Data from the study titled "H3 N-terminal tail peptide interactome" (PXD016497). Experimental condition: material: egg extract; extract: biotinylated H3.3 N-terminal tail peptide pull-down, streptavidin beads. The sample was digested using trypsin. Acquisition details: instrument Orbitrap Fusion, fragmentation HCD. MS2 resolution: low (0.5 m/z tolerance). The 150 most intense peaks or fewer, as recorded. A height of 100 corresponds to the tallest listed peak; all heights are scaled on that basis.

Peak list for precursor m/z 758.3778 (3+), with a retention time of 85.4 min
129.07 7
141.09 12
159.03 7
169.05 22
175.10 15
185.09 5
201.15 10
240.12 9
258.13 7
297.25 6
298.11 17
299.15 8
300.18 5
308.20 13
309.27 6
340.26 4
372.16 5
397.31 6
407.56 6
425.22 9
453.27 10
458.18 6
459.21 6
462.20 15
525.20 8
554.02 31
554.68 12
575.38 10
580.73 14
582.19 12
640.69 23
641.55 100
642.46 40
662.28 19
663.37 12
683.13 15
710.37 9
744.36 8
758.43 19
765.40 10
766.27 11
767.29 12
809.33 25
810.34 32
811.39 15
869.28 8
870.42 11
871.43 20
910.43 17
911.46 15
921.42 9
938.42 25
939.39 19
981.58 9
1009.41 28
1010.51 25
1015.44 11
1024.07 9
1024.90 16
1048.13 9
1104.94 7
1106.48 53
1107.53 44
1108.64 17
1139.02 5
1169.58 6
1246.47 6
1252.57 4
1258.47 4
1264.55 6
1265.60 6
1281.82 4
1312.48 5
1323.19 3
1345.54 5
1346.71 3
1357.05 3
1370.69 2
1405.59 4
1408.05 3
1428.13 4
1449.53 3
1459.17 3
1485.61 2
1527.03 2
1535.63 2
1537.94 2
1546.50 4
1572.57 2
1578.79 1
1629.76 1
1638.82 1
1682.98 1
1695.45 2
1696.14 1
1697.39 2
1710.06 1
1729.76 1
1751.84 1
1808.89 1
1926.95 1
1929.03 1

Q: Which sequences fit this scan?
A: AGGPGLEQAEVGTPAEFSIWTR - 99%

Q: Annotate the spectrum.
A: y1 +R 175.10 | y3 +WT 462.20 | y5 +SI 662.28 | y6 +F 809.33 | y7 +E 938.42 | y9 +PA 1106.48 | y9 2+ 554.02 | b2 +AG 129.07 | b5 +GPG 340.26 | b6 +L 453.27 | b7 +E 582.19 | b8 +Q 710.37 | b10 +AE 910.43 | y2-H2O 258.13 | y7-NH3 921.42 | y12-H2O 1345.54 | a6 425.22 | b12-H2O 2+ or b12-NH3 2+ 525.20 | y4 or b13-H2O 2+ 575.38 | y8 or b11 1009.41 | imm(W) 159.03 | y9 M+1 1107.53 | y12-H2O M+1 1346.71

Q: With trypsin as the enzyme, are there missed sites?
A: None were missed.